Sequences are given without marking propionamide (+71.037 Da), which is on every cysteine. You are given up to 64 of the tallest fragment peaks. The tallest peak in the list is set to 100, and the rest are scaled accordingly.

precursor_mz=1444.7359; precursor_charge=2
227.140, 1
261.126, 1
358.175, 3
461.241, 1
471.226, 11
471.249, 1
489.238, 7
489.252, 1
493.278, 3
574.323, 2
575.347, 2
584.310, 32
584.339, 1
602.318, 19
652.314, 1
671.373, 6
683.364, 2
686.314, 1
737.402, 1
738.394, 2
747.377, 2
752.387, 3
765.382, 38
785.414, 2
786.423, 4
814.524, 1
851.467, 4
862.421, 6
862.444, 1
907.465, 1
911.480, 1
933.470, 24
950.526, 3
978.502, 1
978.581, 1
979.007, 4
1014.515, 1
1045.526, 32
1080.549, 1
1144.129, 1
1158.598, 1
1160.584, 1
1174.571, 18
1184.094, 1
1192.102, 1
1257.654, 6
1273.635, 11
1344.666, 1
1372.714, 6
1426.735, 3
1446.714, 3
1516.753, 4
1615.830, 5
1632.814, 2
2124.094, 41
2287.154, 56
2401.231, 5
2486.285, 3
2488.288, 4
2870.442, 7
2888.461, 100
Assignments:
765.382  y7
1615.830  y16
1174.571  b10
1273.635  b11 +V
1344.666  b12 +A
2124.094  b20
747.377  y7-H2O
2888.461  parent
Call: EEQPEFSLTLVALDGGSPPRSGTVM[Oxidation]VR - 60%

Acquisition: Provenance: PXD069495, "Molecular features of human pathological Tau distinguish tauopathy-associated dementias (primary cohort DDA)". The sample was prepared from Homo sapiens. Peptides were generated by digestion with trypsin. Data acquired on timsTOF Pro.